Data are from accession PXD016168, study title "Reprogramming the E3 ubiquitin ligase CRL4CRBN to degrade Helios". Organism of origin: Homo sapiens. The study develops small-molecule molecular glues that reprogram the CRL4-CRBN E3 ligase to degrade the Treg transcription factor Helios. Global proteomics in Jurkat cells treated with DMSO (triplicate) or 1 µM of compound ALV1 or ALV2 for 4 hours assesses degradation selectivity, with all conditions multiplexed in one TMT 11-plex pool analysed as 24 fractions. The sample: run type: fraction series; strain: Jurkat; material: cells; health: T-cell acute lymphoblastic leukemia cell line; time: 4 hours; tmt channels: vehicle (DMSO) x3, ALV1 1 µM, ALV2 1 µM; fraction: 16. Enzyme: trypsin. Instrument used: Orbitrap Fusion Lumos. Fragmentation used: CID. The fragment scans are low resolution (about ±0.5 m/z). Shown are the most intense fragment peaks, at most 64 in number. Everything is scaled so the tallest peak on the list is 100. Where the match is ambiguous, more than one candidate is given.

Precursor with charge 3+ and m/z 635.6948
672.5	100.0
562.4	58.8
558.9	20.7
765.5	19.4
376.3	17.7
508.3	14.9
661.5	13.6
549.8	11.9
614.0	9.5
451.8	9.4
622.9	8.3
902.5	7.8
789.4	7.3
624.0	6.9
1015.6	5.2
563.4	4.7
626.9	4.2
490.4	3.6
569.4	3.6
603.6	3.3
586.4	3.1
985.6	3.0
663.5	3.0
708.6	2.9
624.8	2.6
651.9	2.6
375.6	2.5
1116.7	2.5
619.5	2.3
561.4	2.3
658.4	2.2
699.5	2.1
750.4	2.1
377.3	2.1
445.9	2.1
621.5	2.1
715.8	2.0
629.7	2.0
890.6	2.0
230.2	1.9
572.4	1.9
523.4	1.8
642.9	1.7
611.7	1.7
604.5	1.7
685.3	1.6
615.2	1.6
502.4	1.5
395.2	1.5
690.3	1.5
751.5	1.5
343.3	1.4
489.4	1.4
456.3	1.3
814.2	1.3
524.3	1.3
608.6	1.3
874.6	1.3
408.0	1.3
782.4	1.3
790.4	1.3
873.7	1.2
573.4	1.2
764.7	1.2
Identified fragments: 376.3 [y1 +K(tmt)]; 562.4 [y2 +W]; 661.5 [y3 +V]; 445.9 [y5^2 +TQ]; 902.5 [b6]; 451.8 [b6^2]; 1015.6 [b7 +L]; 508.3 [b7^2]; 622.9 [b9^2 +TQ]; 765.5 [b11^2 +VW]; 614.0 [b9-H2O^2]; 549.8 [b8-H2O^2 or y7-H2O^2]; 558.9 [y7^2 or b8^2]; 672.5 [y9^2 or b10^2]; 377.3 [y1 iso1]; 563.4 [y2 iso1]
Candidate: (tmt)-C(cam)DGQVLLTQVWK(tmt) (99%)
PTMs: a TMT 6/10/11-plex tag on the N-terminus, carbamidomethylation on C1 and a TMT 6/10/11-plex tag on K12; Formula: C80[13C]8H143N19[15N]2O23S; Monoisotopic mass: 1904.0595 Da; Error: +1.6 ppm; From protein: FERM, ARHGEF and pleckstrin domain-containing protein 2 (FARP2, O94887); Observed mass: 1904.063 Da; Residues the ladder does not order: C1-L6, T8-Q9